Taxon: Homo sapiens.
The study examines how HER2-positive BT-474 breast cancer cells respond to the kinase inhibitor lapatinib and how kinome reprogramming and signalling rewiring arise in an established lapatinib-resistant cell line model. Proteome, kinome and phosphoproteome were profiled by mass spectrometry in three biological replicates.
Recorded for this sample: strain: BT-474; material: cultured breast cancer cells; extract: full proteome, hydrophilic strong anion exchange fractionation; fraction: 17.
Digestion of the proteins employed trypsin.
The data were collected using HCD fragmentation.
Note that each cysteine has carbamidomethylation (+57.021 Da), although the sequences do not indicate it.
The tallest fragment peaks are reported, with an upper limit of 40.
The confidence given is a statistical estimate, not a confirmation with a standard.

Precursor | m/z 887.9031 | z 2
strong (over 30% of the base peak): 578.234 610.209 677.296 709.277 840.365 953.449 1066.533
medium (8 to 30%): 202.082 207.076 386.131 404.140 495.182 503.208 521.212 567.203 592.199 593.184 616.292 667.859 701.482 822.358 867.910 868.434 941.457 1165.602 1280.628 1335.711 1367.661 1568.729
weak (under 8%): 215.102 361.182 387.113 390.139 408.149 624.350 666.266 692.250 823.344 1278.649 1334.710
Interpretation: [+43.0058]-YSNSDVIIYVGCGER
Estimated confidence: 99%
Modified residues: carbamylation on the N-terminus; Elemental formula: C75H115N21O27S; Calculated mass: 1773.7992 Da; Intensity explained: 82%; Protein match: V-type proton ATPase catalytic subunit A (ATP6V1A, P38606); Taxon: Homo sapiens; Measured neutral mass: 1773.792 Da
Assigned peaks:
  202.082 internal-SN
  207.076 b1
  215.102 internal-DV
  361.182 y3
  390.139 b3-H2O
  404.140 internal-SNSD
  408.149 b3
  495.182 b4
  521.212 y4
  578.234 y5
  592.199 b5-H2O
  593.184 b5-NH3
  610.209 b5
  677.296 y6
  692.250 b6-NH3
  709.277 b6
  822.358 b7
  823.344 y7-NH3
  840.365 y7
  953.449 y8
  1066.533 y9
  1165.602 y10
  1280.628 y11
  1367.661 y12
  1568.729 y14